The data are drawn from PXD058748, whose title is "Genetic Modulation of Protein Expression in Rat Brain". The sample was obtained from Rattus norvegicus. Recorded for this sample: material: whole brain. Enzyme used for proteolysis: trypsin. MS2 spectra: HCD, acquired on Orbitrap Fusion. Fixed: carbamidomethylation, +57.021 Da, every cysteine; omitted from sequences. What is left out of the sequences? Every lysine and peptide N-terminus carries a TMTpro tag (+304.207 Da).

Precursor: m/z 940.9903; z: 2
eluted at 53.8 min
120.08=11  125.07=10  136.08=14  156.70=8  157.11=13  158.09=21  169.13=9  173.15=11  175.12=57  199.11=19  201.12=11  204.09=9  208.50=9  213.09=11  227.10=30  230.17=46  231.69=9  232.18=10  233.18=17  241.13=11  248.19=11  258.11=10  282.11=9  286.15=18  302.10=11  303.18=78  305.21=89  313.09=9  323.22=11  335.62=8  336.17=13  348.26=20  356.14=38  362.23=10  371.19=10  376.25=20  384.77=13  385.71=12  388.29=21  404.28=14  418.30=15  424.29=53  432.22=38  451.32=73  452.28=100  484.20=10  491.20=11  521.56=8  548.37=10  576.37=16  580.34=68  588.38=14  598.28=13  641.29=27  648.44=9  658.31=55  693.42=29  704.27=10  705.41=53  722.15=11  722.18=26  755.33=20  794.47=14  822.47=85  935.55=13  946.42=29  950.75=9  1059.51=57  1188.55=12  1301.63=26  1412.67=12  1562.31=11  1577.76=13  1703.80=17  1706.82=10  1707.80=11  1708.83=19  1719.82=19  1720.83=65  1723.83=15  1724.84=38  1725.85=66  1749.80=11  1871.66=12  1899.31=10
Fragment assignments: y1+ (175.12); y2+ (303.18); y3+ (432.22); y5+ (658.31); y8+ (946.42); y9+ (1059.51); y10+ (1188.55); y11+ (1301.63); b1+ (452.28); b2+ (580.34); b3+ (693.42); b4+ (822.47); b5+ (935.55); y1-H2O+ (157.11); y1-NH3+ (158.09); y2-NH3+ (286.15); y5-NH3+ (641.29); y6-NH3+ (755.33); y12-NH3+ (1412.67); a1+ (424.29); a4+ (794.47); internal PE-CO (199.11); internal IS (201.12); internal PE (227.10); internal EQ (258.11); internal PEE (356.14); internal QLE (371.19); internal PEEQ (484.20); imm F (120.08); tag ion (305.21)
Best hit: FQLEISSNPEEQR (99%)
Modifications: only the fixed ones
Chemical formula: C75[13C]7H130N20[15N]2O28
Precursor mass error: +3.2 ppm
Bonds covered: 9 of 12
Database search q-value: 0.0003
Measured neutral mass: 1879.966 Da
Order not fixed by the main ion series: S6-N8, P9-E10